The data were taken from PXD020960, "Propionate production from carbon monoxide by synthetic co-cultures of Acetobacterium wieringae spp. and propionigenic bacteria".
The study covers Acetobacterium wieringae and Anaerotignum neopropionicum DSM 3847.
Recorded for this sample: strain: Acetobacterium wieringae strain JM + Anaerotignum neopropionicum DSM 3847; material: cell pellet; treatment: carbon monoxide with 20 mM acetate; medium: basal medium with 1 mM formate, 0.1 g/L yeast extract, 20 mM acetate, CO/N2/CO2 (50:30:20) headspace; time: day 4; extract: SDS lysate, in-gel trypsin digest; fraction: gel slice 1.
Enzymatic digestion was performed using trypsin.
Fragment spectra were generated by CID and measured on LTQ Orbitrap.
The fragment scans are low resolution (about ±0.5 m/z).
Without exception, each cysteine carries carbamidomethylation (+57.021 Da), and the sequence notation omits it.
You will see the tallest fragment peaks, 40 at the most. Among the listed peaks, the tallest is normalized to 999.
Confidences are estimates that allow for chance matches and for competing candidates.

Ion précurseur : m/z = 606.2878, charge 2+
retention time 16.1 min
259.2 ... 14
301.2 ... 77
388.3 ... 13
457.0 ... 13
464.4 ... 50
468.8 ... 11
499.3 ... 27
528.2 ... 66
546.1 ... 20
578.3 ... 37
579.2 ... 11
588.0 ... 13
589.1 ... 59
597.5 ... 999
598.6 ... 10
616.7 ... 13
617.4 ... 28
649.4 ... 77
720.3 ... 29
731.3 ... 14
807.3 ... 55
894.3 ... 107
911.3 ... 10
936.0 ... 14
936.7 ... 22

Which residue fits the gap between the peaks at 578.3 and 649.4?
Observed 71.1, residue mass 71.0, matched to alanine (A).

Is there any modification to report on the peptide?
No, there is none to report.

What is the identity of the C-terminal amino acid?
Residue: lysine (K).

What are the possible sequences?
#1 QFESAANYPGK	99%

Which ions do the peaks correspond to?
y3 (301.2), y5 (578.3), y5 iso1 (579.2), precursor-H2O++ (597.5), b6-NH3 (617.4), y6 (649.4), y8 (807.3), b8-NH3 (894.3)

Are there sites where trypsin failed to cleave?
No missed sites.

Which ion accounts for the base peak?
It is precursor-H2O++ at m/z 597.5: the whole peptide after loss of water.

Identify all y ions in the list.
y3, y5, y6 and y8.

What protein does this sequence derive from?
Glycine cleavage system aminomethyltransferase GcvT (gcvT, A0A5D0WLD7, Acetobacterium wieringae), residues 415 to 425 (not unique: other genes encoding it, 1).